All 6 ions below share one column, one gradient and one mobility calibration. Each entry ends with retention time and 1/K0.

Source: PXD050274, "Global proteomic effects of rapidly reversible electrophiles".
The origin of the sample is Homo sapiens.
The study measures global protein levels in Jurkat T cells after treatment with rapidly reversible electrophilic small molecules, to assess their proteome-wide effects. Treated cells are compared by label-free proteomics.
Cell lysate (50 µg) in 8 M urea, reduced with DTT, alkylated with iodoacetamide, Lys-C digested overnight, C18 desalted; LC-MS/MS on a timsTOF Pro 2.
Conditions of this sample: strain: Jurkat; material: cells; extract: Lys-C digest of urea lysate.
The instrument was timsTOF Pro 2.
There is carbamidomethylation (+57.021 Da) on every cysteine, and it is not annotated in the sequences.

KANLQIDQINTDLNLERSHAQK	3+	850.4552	29.0	1.012
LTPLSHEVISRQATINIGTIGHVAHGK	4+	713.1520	30.8	0.950
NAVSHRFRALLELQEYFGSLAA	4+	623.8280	46.1	0.756
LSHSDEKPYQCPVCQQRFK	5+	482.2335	19.9	0.780
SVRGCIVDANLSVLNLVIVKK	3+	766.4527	41.8	1.012
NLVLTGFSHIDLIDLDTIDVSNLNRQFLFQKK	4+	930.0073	48.9	1.089